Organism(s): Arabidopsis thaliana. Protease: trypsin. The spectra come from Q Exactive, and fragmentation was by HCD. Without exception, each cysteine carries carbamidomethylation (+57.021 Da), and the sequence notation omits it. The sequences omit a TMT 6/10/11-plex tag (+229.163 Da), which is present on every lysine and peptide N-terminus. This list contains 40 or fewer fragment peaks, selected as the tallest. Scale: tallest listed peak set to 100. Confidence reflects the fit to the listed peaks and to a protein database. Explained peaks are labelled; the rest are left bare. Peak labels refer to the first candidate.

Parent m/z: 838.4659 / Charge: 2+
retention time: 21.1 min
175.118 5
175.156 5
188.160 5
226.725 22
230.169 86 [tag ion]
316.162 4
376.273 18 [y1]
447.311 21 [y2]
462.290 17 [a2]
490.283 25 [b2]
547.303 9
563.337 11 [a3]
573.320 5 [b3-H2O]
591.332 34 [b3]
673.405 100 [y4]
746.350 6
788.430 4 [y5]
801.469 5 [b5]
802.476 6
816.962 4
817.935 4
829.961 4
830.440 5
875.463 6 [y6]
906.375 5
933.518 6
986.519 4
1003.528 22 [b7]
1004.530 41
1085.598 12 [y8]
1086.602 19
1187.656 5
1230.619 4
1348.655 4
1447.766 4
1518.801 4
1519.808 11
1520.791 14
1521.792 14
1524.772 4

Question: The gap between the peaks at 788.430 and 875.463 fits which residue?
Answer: The step is 87.033; serine (S) has residue mass 87.032 and matches it.

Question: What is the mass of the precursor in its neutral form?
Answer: 1674.917 Da [(m/z − 1.00728) × 2].

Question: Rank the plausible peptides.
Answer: PYTPISDPEAK
Reliability: 0.99
Not ruled out: n/a

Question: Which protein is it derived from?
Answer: NADH-cytochrome b5 reductase-like protein (CBR2, P83291), residues 134 to 144.

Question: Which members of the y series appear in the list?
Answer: y1, y2, y4, y5, y6 and y8.